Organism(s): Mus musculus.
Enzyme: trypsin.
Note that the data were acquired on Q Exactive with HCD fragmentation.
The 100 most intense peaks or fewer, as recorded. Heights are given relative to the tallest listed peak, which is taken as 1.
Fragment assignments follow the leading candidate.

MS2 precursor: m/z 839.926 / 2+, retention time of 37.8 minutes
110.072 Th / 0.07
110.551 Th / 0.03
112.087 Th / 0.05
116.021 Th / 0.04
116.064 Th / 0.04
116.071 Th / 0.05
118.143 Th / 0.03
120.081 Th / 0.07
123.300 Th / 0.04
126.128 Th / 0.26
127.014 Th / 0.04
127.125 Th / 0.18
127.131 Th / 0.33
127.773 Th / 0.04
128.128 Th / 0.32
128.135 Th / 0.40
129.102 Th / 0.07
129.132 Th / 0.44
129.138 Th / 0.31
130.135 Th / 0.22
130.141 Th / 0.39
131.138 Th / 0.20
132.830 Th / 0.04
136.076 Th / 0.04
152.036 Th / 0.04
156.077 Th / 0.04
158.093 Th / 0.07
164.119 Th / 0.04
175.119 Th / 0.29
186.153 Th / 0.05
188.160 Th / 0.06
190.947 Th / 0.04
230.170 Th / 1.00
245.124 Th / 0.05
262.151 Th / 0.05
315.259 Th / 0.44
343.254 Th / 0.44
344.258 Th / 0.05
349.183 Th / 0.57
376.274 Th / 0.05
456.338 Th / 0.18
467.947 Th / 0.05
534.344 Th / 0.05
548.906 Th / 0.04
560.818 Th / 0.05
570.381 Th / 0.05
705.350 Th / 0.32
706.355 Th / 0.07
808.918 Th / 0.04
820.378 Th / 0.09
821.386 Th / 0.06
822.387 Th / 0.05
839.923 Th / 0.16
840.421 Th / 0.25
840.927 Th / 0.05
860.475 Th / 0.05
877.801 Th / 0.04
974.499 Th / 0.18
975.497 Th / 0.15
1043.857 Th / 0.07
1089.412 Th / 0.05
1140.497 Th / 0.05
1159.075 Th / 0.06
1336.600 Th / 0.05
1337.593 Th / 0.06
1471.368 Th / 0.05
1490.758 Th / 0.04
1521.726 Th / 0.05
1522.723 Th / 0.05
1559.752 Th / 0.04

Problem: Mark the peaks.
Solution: y1 +R (175.119), y2 +S (262.151), y3 +S (349.183), y6 +LQD (705.350), y7 +D (820.378), y12 (1336.600), b1 +[TMT6plex]-L (343.254), b2 +I (456.338), b3 +N (570.381), b7 (974.499), y1-NH3 (158.093), y2-NH3 (245.124), a1 (315.259), p++ (839.923), Imm-R-NH3 (112.087), cleaved tag (230.170), reporter (126.128), reporter (127.125), reporter (127.131), reporter (128.128), reporter (128.135), reporter (129.132), reporter (129.138), reporter (130.135), reporter (130.141), reporter (131.138), b1 13C (344.258), y6 13C (706.355), y7 13C (821.386), y7 13C2 (822.387), p++ 13C (840.421), p++ 13C2 (840.927), b7 13C (975.497), y12 13C (1337.593)

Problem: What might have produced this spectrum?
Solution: [TMT6plex]-LINSSDDLQDSSR
Match confidence: 99%

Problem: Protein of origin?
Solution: Myotubularin-related protein 12 (Mtmr12, Q80TA6), residues 598 to 610.